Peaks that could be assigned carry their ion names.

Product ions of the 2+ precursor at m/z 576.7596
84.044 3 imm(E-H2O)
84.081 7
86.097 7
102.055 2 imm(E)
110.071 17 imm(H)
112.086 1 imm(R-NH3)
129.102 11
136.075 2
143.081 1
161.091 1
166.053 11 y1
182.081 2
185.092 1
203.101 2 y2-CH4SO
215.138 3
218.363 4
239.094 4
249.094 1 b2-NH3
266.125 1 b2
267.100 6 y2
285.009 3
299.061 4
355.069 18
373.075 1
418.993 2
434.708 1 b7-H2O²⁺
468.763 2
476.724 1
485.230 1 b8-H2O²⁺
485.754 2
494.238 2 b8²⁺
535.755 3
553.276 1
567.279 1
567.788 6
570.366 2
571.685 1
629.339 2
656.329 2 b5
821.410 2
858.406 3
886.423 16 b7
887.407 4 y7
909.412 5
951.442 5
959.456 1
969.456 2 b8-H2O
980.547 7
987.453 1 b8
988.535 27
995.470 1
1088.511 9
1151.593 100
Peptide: HQRSFTETM[Oxidation]
Conf.: confident, 99%
Chemical formula: C47H73N15O17S; Calculated mass: 1151.5030 Da; Cleavages seen: 4 of 8; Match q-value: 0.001; Protein's organism: Homo sapiens; Order not fixed by the main ion series: H1-Q2, R3-F5, T6-E7

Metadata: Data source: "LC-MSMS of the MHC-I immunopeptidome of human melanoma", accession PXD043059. This one is from Homo sapiens. Recorded for this sample: extract: MHC class I immunoprecipitated peptides. Prep note: protease digestion skipped. Instrument: orbitrap.